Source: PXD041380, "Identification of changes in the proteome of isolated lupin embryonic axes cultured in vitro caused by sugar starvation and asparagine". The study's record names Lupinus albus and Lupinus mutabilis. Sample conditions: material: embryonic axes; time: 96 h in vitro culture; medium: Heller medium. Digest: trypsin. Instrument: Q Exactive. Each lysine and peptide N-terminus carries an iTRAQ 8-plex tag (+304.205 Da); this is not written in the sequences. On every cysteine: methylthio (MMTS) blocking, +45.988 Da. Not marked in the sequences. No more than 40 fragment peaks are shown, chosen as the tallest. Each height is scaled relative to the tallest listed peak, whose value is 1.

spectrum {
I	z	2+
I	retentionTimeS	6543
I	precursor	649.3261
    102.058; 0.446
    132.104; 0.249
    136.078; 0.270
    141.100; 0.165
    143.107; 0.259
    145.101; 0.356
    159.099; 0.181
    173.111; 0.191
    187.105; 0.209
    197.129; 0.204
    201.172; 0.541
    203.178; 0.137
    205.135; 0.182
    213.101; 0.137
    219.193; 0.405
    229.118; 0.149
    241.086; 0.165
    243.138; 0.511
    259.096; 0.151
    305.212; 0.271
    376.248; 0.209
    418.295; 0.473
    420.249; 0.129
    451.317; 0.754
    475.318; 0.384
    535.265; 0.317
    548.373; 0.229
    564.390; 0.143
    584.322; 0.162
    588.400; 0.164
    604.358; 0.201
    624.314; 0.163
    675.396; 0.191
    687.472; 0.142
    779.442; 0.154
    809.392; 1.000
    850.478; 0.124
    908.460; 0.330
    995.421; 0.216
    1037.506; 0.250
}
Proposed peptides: {"LGCGQVEEL": "99%"}
Mods: only the fixed ones | Calculated monoisotopic mass: 1296.6361 Da | Bond coverage: 7 of 8 | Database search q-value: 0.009 | Specificity: one end was not made by the enzyme
Ions assigned:
809.392 → b(5)
418.295 → b(1)
475.318 → b(2)
908.460 → b(6)
305.212 → tag ion
1037.506 → b(7)
132.104 → y(1)
624.314 → b(3)